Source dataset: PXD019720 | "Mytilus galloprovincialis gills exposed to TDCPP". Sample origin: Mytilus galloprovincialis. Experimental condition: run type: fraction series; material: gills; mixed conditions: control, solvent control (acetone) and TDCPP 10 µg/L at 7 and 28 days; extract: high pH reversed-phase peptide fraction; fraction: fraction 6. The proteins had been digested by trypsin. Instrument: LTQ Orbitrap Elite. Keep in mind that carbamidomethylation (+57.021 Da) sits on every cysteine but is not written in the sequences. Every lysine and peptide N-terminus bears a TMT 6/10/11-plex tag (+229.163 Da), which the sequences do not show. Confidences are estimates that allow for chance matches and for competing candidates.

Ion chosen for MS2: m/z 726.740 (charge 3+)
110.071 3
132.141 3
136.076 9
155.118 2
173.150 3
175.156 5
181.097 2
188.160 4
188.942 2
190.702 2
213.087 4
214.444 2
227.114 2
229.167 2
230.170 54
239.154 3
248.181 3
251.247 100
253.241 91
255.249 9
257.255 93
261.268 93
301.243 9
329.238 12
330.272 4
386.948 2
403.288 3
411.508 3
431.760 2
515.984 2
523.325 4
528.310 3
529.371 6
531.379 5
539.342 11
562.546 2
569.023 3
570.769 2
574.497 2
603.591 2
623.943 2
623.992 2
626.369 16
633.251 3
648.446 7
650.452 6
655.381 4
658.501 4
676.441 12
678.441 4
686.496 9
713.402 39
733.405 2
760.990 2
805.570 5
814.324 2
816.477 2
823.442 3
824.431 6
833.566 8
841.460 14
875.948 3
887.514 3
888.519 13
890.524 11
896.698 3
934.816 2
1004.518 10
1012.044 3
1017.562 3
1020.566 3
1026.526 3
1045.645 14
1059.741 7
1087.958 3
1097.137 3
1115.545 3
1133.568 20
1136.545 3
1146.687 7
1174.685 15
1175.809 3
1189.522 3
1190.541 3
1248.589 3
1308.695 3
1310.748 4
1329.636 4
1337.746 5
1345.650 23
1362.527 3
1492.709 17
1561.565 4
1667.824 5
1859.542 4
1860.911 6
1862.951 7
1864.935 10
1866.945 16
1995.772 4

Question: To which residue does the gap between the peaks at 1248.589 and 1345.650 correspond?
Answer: The residue mass of proline (P) is 97.053, which matches the gap of 97.061.

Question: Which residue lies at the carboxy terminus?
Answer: Tyrosine [Y].

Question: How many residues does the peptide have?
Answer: Peptide length = 12 residues.

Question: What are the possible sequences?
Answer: VKFPDEYQSSKY [99%]

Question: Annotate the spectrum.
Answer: {"imm(Y)": 136.076, "cleaved tag": 230.170, "a1": 301.243, "b1": 329.238, "b5 2+": 523.325, "y2": 539.342, "y3": 626.369, "int PDEYQ": 633.251, "a2": 658.501, "b2": 686.496, "y4": 713.402, "b8 2+": 733.405, "a3": 805.570, "y5-H2O": 823.442, "y5-NH3": 824.431, "b3": 833.566, "y5": 841.460, "y6": 1004.518, "b5": 1045.645, "y7-H2O": 1115.545, "y7": 1133.568, "a6": 1146.687, "b6": 1174.685, "y8": 1248.589, "b7": 1337.746, "y9": 1345.650, "y10": 1492.709}

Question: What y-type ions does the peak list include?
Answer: y2, y3, y4, y5, y6, y7, y8, y9 and y10.

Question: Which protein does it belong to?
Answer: Signal peptidase complex subunit 3 (MGAL_10B076934, A0A8B6FDM2), residues 168 to 179.